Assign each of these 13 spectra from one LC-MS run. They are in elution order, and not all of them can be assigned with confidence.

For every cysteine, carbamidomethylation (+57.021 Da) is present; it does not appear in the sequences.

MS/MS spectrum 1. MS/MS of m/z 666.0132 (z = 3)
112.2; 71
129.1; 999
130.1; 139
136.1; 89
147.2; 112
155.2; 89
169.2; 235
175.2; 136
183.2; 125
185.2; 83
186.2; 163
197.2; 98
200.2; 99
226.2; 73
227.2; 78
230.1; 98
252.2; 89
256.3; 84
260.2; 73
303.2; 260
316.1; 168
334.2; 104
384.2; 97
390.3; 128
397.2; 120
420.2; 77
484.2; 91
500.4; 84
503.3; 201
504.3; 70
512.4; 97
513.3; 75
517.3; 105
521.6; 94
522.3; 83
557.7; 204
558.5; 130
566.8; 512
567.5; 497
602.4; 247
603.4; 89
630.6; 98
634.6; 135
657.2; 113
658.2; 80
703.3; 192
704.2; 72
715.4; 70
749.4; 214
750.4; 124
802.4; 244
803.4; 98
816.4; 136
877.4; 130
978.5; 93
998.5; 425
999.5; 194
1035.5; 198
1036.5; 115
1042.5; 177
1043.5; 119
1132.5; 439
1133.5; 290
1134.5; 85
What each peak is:
129.1,y1-H2O
147.2,y1
169.2,b2-NH3
186.2,b2
260.2,y2
397.2,y3
517.3,b10-H2O^2+
566.8,y14^3+
657.2,b6
715.4,y5
816.4,y6
1042.5,y8
1043.5,y8 isotope
Interpretation: GKNDNKPLSPETW[Trp->Kynurenin]QHLK
Match confidence: 40%
Alternative assignments: none in contention

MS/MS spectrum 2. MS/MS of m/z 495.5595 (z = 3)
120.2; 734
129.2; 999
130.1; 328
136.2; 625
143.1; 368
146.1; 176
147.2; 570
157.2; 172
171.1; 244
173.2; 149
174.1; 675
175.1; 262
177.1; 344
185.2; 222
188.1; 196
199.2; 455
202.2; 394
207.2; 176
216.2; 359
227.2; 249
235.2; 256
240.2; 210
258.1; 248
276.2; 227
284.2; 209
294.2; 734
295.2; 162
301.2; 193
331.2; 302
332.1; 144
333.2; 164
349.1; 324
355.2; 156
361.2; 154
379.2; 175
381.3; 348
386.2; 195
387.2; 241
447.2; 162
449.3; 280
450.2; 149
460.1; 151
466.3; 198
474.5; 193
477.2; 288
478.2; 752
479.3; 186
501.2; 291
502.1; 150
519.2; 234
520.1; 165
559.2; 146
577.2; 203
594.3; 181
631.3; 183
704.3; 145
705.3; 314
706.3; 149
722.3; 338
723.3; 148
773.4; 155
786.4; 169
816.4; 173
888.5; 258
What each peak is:
129.2,y1-H2O
136.2,immonium Y
147.2,y1
188.1,a2
216.2,b2
258.1,y2-H2O
276.2,y2
361.2,b3-H2O
379.2,b3
386.2,y3-H2O
387.2,y3-NH3
519.2,b5-H2O
594.3,y4
722.3,y5
723.3,y5 isotope
Interpretation: NTYASPEQW[Trp->Kynurenin]QEK
Match confidence: 90%
Alternative assignments: none in contention
Mass error: -0.9 ppm | Protein match: Phosphoenolpyruvate carboxykinase (ATP) (pckA, Q8X733) | Taxon: Escherichia coli

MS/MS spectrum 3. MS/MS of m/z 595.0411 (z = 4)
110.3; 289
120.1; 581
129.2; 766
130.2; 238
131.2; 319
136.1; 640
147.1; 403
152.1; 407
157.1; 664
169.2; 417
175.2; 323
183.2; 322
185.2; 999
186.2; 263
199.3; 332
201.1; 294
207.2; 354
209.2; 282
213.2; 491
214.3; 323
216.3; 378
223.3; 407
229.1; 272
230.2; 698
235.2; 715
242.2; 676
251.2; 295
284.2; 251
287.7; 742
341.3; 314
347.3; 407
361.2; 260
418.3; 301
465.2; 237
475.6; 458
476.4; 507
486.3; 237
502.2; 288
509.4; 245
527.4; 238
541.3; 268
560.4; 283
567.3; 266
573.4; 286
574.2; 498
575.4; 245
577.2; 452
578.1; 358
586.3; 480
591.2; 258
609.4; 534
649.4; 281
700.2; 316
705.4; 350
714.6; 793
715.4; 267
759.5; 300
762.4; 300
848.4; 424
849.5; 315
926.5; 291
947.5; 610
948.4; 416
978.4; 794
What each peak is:
120.1,immonium F
129.2,y1-H2O
147.1,y1
223.3,a2
230.2,b4^2+
251.2,b2
287.7,b5^2+
361.2,b6^2+
418.3,b7^2+
574.2,b5
575.4,b5 isotope
609.4,y10^2+
649.4,b16^3+
714.6,y12^2+
926.5,y8
Interpretation: HIAHDFNDPLTW[Trp->Kynurenin]SHNRVEGK
Match confidence: 85%
Alternative assignments: none in contention
Mass error: -0.3 ppm | Protein match: Chaperone protein HtpG (htpG, P0A6Z5) | Taxon: Escherichia coli

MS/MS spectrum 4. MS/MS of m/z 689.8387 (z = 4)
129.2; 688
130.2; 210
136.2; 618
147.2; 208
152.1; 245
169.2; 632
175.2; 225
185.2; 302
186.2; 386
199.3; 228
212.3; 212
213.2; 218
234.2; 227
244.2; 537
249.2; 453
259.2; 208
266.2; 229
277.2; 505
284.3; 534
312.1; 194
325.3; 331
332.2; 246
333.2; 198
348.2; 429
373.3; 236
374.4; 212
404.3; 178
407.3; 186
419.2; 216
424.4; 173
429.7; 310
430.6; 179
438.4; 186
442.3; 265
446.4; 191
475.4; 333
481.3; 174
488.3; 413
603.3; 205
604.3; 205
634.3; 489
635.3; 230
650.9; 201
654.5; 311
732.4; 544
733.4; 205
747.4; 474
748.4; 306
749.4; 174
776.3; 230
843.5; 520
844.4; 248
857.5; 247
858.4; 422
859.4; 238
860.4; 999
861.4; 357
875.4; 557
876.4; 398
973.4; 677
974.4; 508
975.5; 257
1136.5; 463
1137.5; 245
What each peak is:
147.2,y1
249.2,a2
259.2,b2-H2O
266.2,y2-H2O
277.2,b2
284.3,y2
348.2,b3
419.2,b4
438.4,y6^2+
604.3,b6
634.3,y4
635.3,y4 isotope
747.4,y5
843.5,b16^2+
857.5,y6-H2O
875.4,y6
876.4,y6 isotope
Interpretation: M[Oxidation]EAAGKPTDKPNLVCGPVQICW[Trp->Kynurenin]HK
Match confidence: 90%
Alternative assignments: none in contention
Mass error: +0.5 ppm

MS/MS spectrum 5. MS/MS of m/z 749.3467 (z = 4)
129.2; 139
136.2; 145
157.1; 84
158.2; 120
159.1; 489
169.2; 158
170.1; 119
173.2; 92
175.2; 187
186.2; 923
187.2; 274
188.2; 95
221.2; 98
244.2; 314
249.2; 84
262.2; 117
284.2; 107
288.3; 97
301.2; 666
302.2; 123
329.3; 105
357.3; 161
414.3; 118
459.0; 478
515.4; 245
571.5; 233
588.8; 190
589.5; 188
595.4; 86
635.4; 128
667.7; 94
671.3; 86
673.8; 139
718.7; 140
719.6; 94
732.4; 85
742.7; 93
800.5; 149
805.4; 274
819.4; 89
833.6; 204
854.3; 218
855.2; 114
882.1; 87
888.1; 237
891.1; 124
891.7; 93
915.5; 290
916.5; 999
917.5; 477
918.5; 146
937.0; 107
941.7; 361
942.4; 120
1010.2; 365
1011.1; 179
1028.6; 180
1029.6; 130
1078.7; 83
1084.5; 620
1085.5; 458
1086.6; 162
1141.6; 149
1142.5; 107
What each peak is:
157.1,y1-H2O
158.2,y1-NH3
159.1,a2
169.2,b2-H2O
173.2,y3^2+
175.2,y1
515.4,y5
718.7,y13^2+
805.4,y22^3+
833.6,y15^2+
854.3,y23^3+
888.1,y24^3+
891.1,y16^2+
915.5,y8
941.7,y17^2+
1010.2,y18^2+
1078.7,y19^2+
Interpretation: SVM[Oxidation]TFGISHHTDETGSDAW[Trp->Kynurenin]REDGLVAR
Match confidence: 85%
Alternative assignments: none in contention
Mass error: +0.1 ppm | Protein match: Delta-aminolevulinic acid dehydratase (hemB, P0ACB2) | Taxon: Escherichia coli

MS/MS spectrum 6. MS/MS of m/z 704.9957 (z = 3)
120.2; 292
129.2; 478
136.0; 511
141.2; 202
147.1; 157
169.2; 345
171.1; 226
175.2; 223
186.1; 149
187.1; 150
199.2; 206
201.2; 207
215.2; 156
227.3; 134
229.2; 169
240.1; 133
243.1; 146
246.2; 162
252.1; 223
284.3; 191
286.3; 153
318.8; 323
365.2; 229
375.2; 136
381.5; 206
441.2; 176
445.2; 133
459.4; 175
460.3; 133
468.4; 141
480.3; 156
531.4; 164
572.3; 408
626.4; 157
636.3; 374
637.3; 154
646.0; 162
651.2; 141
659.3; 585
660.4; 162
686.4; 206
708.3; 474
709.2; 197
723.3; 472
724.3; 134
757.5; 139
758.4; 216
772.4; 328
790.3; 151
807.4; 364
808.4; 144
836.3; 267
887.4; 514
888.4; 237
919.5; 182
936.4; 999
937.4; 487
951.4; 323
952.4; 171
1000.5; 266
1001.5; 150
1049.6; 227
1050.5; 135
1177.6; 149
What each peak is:
175.2,y1
252.1,b2
318.8,y5^2+
365.2,b3
480.3,b4
636.3,y5
637.3,y5 isotope
651.2,b6
708.3,b7
709.2,b7 isotope
723.3,y6
724.3,y6 isotope
790.3,b8-NH3
807.4,b8
808.4,b8 isotope
836.3,y7
936.4,b9
937.4,b9 isotope
951.4,y8
952.4,y8 isotope
1049.6,b10
1050.5,b10 isotope
1177.6,y10
Interpretation: NHLN[Deamidated]GNGVEIIDISPM[Oxidation]GCR
Match confidence: 60%
Alternative assignments: NHLNGN[Deamidated]GVEIIDISPM[Oxidation]GCR (prob. 40%)
Positional isomers that this scan does not fully resolve.
Protein match: S-ribosylhomocysteine lyase (luxS, Q8X902) | Taxon: Escherichia coli

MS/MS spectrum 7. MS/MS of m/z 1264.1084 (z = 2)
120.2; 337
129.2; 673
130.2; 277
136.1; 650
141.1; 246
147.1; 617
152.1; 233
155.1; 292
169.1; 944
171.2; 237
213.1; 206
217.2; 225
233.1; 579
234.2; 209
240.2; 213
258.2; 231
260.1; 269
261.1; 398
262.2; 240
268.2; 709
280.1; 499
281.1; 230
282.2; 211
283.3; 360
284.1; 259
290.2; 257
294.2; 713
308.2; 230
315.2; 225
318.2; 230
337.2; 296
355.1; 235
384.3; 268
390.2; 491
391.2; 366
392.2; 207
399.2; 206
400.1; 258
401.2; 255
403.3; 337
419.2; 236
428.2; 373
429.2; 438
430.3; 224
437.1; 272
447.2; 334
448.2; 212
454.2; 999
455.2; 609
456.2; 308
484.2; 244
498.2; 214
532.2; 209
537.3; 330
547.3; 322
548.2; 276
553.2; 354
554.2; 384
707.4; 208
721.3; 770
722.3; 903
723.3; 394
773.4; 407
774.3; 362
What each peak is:
120.2,immonium F
136.1,immonium Y
147.1,y1
171.2,b2
240.2,a3
268.2,b3
294.2,y2
454.2,y3
532.2,a5
553.2,y4
707.4,b6
721.3,y6
Interpretation: LGPYEFICTGRPDEGIPAVCFK at M+1
Match confidence: 35%
Alternative assignments: none in contention

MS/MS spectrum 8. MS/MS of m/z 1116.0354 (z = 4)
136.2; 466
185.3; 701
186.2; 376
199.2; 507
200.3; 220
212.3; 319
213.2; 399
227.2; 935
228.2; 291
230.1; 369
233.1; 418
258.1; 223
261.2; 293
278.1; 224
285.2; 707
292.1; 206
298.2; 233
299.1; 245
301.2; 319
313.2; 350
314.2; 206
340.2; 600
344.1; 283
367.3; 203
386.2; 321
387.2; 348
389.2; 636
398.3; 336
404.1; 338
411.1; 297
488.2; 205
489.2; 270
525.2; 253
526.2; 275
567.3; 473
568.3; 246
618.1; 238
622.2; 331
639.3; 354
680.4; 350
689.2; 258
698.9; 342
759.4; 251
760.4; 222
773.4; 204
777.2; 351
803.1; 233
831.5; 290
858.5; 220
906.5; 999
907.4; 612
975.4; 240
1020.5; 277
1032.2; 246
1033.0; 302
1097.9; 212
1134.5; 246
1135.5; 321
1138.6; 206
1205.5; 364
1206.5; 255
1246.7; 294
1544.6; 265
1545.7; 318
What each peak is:
136.2,immonium Y
258.1,y2-H2O
285.2,b3
387.2,y3-NH3
398.3,b4
404.1,y3
567.3,y4
680.4,y5
858.5,b15^2+
906.5,y7
907.4,y7 isotope
1020.5,y8
1134.5,y9
1135.5,y20^2+
1205.5,y10
1206.5,y10 isotope
1246.7,b22^2+
1544.6,y13
1545.7,y27^2+
Interpretation: VGQIDGEAW[Trp->Kynurenin]HQFSQQYNAQTQALLAQPEIANNPELYQEK
Match confidence: 35%
Alternative assignments: none in contention

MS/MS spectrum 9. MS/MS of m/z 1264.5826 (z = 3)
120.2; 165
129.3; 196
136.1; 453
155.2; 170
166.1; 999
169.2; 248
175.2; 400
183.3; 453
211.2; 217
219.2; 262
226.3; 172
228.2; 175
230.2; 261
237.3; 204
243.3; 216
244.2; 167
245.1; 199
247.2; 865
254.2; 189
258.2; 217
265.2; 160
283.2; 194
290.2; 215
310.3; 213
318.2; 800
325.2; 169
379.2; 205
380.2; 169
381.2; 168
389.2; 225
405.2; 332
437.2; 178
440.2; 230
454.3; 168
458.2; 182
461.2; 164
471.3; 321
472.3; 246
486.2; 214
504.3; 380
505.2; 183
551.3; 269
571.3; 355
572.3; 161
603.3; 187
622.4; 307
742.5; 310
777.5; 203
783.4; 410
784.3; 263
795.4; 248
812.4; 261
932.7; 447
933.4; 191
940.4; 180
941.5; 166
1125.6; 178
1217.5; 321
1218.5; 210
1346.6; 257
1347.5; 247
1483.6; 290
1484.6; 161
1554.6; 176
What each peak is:
120.2,immonium F
136.1,immonium Y
175.2,y1
219.2,a2 or y3^2+
247.2,b2
290.2,a3
318.2,b3
389.2,b4
437.2,y3
486.2,b5-H2O
504.3,b5
551.3,y4
622.4,y5
742.5,y11^2+
795.4,y6-NH3
812.4,y6
932.7,y15^2+
940.4,y7
1125.6,y19^2+
1217.5,y9
1218.5,y9 isotope
1346.6,y10
1347.5,y10 isotope
1483.6,y11
1484.6,y11 isotope
Interpretation: VM[Oxidation]AADYENQLDEFSLDAPIVAHENYQW[Trp->Kynurenin]ANYVR
Match confidence: 90%
Alternative assignments: none in contention
Mass error: +1.3 ppm | Protein match: Galactokinase (galK, P0A6T4) | Taxon: Escherichia coli

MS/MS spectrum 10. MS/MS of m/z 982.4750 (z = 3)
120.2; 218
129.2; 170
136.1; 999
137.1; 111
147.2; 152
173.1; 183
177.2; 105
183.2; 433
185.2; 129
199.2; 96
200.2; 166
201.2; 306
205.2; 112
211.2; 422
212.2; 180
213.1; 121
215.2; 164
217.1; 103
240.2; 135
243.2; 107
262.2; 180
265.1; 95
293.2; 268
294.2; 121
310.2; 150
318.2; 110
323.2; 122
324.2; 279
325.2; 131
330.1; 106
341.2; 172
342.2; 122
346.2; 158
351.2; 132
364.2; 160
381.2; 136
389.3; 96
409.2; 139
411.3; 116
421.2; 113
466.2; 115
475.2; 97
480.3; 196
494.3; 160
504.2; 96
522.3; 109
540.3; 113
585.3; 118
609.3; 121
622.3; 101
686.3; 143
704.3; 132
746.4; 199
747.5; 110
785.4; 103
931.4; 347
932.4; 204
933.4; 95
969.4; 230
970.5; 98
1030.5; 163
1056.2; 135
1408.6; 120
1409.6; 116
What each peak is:
136.1,immonium Y
147.2,y1
173.1,a2
201.2,b2
293.2,y2-NH3
310.2,y2
346.2,b3-H2O
364.2,b3
466.2,y8^2+
475.2,b4-H2O
480.3,y4
609.3,y5
704.3,b6-H2O
746.4,y6
747.5,y6 isotope
931.4,y8
1030.5,y9
1056.2,y18^2+
1408.6,y24^2+ or y12
Interpretation: EAYEQTLPLLSEYSTW[Trp->Kynurenin]VGQHEGLYK
Match confidence: 85%
Alternative assignments: none in contention
Mass error: -3.4 ppm | Protein match: Oligopeptidase A (prlC, P27298) | Taxon: Escherichia coli

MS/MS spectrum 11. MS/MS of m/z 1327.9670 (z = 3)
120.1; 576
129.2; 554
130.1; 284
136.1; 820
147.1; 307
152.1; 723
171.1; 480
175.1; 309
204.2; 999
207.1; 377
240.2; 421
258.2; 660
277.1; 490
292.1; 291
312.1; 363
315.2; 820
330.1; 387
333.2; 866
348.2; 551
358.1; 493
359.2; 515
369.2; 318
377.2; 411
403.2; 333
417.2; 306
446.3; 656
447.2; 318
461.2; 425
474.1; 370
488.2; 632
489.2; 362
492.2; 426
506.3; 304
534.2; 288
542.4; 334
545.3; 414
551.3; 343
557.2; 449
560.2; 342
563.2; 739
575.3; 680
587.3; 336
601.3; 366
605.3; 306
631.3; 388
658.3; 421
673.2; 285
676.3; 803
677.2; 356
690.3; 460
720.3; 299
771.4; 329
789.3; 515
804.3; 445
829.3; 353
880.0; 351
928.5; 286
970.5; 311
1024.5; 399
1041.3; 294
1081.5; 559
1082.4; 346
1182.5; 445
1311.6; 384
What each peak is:
120.1,immonium F
136.1,immonium Y
147.1,y1
171.1,b2
204.2,y2
258.2,b3
333.2,y3
446.3,y4
534.2,b5
575.3,y5
605.3,b6
658.3,b7-H2O
673.2,y6-NH3
676.3,b7
677.2,b7 isotope
690.3,y6
771.4,b8-H2O
789.3,b8
804.3,y7
880.0,b16^2+
1024.5,y9
1081.5,y10
1082.4,y10 isotope
1182.5,y11
Interpretation: IGSFEAALLAYVDRDHAPLM[Oxidation]QEINQTGGYNDEIEGK at M+1
Match confidence: 10%
Alternative assignments: IGSFEAALLAYVDRDHAPLM[Oxidation]QEINQ[Deamidated]TGGYNDEIEGK (prob. 10%); IGSFEAALLAYVDR[Deamidated]DHAPLM[Oxidation]QEINQTGGYNDEIEGK (prob. 5%); IGSFEAALLAYVDRDHAPLM[Oxidation]QEIN[Deamidated]QTGGYNDEIEGK (prob. 5%)

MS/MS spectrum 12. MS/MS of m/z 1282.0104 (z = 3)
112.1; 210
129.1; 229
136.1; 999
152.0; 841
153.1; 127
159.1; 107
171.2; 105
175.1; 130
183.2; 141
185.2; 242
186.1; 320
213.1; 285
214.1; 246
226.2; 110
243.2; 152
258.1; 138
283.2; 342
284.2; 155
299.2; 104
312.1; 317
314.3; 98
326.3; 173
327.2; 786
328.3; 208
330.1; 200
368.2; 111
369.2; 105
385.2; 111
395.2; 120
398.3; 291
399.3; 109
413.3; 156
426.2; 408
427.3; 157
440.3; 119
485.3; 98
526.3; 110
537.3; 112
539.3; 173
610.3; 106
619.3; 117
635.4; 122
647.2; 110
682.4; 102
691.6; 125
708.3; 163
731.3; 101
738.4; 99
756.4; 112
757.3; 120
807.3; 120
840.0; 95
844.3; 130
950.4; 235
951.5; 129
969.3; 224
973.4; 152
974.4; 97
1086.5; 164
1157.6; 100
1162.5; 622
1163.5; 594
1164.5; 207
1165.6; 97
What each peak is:
136.1,immonium Y
175.1,y1
185.2,a2
213.1,b2
299.2,a3
327.2,b3
426.2,b4
427.3,b4 isotope
539.3,b5
635.4,b12^2+
708.3,y6
756.4,b14^2+
950.4,y8
951.5,y8 isotope
1162.5,y10
Interpretation: VINVIN[Deamidated]GKTDTLLEIAVLPLDSYAKPDIEANYQGR
Match confidence: 80%
Alternative assignments: none in contention

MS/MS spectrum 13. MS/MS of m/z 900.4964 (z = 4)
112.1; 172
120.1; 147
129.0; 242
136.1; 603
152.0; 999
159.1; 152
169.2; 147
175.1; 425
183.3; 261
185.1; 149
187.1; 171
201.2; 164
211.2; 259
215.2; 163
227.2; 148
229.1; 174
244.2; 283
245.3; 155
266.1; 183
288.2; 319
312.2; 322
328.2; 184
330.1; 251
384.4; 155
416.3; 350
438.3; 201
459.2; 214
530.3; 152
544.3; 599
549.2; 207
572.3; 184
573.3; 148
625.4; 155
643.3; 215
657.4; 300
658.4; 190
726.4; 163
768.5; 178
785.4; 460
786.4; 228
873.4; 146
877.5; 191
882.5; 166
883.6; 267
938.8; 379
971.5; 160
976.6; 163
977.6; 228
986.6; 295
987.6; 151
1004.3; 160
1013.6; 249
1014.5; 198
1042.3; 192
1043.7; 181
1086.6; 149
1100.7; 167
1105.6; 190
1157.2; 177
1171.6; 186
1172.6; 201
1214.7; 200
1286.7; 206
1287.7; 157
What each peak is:
120.1,immonium F
175.1,y1
211.2,b2
288.2,y2
416.3,y3
459.2,b4
544.3,y4
572.3,b5
625.4,b6-H2O
643.3,b6
657.4,y5
726.4,b7-H2O
785.4,y6
786.4,y6 isotope
882.5,y7-H2O
938.8,b17^2+
986.6,b9
987.6,b9 isotope
1013.6,y8
1014.5,y8 isotope
1043.7,b19^2+
1171.6,y10
1286.7,y11
1287.7,y11 isotope
Interpretation: LPFTLATNQVEISPVHQPLLLDGTLDQLQQLR at M+1
Match confidence: 55%
Alternative assignments: LPFTLATN[Deamidated]QVEISPVHQPLLLDGTLDQLQQLR (prob. 15%); LPFTLATNQ[Deamidated]VEISPVHQPLLLDGTLDQLQQLR (prob. 10%); LPFTLATNQVEISPVHQ[Deamidated]PLLLDGTLDQLQQLR (prob. 10%)
Protein match: Oxidoreductase YdhF (ydhF, P76187) | Taxon: Escherichia coli

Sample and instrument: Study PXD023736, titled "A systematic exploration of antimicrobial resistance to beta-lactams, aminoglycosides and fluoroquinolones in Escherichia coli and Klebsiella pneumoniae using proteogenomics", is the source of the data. Organism: Escherichia coli. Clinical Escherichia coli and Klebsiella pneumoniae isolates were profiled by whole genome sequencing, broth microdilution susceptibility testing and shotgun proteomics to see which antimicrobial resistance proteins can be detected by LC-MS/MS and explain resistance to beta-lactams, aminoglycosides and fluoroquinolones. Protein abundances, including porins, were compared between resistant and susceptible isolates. Recorded for this sample: material: cell pellet; medium: Mueller-Hinton II broth; time: overnight culture. Proteolysis was carried out with trypsin. Spectra were acquired by HCD fragmentation; the instrument was Orbitrap Fusion Lumos. Fragment masses are of low resolution, good to about 0.5 m/z.